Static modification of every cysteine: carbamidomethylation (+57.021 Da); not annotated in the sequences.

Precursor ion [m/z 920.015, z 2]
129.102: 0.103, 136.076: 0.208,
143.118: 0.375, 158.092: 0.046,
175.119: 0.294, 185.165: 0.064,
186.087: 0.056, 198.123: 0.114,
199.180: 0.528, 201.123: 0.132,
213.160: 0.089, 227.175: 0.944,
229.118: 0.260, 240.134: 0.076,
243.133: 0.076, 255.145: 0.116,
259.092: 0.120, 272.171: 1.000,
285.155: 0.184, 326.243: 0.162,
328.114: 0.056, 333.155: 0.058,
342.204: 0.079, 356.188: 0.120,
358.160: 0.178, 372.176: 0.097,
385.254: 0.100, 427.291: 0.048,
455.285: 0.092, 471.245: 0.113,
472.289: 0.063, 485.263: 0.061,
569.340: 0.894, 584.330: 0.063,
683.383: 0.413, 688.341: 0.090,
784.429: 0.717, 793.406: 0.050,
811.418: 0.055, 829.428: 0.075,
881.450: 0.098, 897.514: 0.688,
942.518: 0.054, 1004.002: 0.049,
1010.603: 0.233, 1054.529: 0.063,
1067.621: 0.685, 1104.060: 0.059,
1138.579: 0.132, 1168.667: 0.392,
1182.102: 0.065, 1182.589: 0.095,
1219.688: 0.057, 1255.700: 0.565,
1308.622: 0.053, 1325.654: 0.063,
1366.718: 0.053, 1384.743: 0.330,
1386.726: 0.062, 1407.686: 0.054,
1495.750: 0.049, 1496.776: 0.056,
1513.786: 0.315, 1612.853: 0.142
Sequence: LLVEESTGLLTNPSIPR (confidence 99%)
Chemical formula: C81H139N21O27
Theoretical neutral mass: 1838.0149 Da
Matched intensity: 79%
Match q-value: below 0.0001
Protein match: Eukaryotic translation initiation factor 3 subunit M (PTTT1_LOCUS25310, A0A8J9S7X9)
Taxon: Phaeodactylum tricornutum
Fragment annotation: 175.12 = y1 | 272.17 = y2 | 385.25 = y3 | 472.29 = y4 | 569.34 = y5 | 683.38 = y6 | 784.43 = y7 | 897.51 = y8 | 1010.60 = y9 | 1067.62 = y10 | 1168.67 = y11 | 1255.70 = y12 | 1384.74 = y13 | 1513.79 = y14 | 1612.85 = y15 | 227.18 = b2 | 326.24 = b3 | 455.29 = b4 | 584.33 = b5 | 829.43 = b8 | 942.52 = b9 | 158.09 = y1-17 | 255.15 = y2-17 | 811.42 = b8-18 | 199.18 = a2 | 427.29 = a4 | 185.17 = LV-28 internal | 201.12 = SI internal | 213.16 = LV internal | 229.12 = VE internal | 259.09 = EE internal | 342.20 = LVE internal | 358.16 = VEE internal | 471.25 = LVEE internal

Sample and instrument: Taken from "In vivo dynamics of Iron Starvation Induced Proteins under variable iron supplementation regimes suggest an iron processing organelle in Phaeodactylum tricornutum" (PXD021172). The origin of the sample is Phaeodactylum tricornutum. Sample conditions: material: cells. Enzyme: trypsin. Tandem mass spectra were obtained on Q Exactive Plus.